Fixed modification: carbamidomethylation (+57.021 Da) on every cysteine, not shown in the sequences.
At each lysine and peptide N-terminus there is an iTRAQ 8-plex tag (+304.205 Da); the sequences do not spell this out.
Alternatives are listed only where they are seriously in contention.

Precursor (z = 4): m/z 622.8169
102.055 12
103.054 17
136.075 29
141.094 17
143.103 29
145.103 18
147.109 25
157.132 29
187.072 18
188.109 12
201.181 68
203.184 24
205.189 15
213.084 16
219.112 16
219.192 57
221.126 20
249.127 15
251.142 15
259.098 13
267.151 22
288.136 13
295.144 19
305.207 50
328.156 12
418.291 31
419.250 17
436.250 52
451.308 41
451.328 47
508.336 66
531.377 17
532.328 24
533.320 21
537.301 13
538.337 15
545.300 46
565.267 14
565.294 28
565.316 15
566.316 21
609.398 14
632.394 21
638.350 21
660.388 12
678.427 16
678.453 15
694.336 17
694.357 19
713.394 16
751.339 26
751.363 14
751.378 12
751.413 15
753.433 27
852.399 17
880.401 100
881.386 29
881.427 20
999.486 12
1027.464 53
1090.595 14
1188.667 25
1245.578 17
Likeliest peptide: MEEGEFFAIETFGSTGK, high
Precursor error: -2.7 ppm
Cleavages seen: 10 of 16
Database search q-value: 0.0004
Order taken from the database: F7-A8, I9-F12, G13-S14, G16-K17
Peak labels: 102.055 [imm(E)], 436.250 [b1], 508.336 [y2], 537.301 [a2], 565.294 [b2], 609.398 [y3], 694.336 [b3], 751.363 [b4], 753.433 [y5], 852.399 [a5], 880.401 [b5], 1027.464 [b6], 1245.578 [b8]

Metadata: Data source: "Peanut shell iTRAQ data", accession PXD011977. In terms of species, the sample is from Arachis hypogaea. The sample: run type: fraction series; material: shell; extract: high-pH reversed-phase peptide fraction; itraq channels: mixed treatment conditions. Proteolysis was carried out with trypsin. The data come from TripleTOF 5600.